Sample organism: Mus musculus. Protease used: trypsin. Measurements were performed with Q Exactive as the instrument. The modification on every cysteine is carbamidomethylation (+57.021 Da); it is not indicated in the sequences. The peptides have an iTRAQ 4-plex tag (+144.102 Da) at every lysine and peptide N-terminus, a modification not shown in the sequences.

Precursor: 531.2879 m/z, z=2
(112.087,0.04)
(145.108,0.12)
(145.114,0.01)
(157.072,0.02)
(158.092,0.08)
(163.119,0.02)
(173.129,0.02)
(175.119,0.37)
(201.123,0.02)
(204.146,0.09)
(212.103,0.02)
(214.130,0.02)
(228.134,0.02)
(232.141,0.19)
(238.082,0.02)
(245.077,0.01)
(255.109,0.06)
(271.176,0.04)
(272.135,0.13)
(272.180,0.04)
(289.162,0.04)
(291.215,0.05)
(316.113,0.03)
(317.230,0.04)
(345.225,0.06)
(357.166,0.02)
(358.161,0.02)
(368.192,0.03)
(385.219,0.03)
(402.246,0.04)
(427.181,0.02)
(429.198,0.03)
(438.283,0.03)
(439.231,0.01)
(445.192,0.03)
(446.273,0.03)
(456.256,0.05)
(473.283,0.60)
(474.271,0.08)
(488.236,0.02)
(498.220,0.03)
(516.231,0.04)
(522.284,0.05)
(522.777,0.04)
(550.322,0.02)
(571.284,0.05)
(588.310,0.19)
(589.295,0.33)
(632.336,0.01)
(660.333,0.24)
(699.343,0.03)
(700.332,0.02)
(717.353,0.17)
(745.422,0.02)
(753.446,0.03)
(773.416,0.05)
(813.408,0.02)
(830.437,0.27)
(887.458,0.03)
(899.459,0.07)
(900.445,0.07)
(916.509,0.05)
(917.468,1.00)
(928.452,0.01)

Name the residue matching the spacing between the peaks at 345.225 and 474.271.
The distance between the peaks is 129.046, which fits the residue mass of glutamate (E), 129.043.

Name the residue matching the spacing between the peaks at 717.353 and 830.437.
Gap: 113.084 | Match: leucine or isoleucine (L/I) | Residue mass: 113.084

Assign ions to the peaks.
112.087 is immonium R-NH3, 145.108 is whole tag, 158.092 is y1-NH3, 175.119 is y1, 204.146 is a1, 228.134 is int(LN), 232.141 is b1, 245.077 is int(ED), 272.135 is y2-NH3, 289.162 is y2, 316.113 is int(EDA), 317.230 is a2, 345.225 is b2, 358.161 is int(LED), 385.219 is y3-NH3, 402.246 is y3, 429.198 is int(LEDA), 446.273 is a3, 456.256 is b3-H2O, 473.283 is y4, 474.271 is b3, 522.284 is precursor-H2O++, 522.777 is precursor-NH3++, 571.284 is b4-H2O, 588.310 is y5, 589.295 is b4, 632.336 is a5, 660.333 is b5, 699.343 is y6-H2O, 700.332 is y6-NH3, 717.353 is y6, 745.422 is a6, 773.416 is b6, 813.408 is y7-NH3, 830.437 is y7, 887.458 is b7

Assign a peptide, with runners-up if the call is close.
SLEDALNR - 99%

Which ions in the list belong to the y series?
y1, y2, y3, y4, y5, y6 and y7.

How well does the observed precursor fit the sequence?
Theory gives m/z 531.2890; the error is then -2.1 ppm.

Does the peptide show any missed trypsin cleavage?
No site was missed.

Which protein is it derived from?
MICOS complex subunit Mic60 (Immt, Q8CAQ8), residues 222 to 229.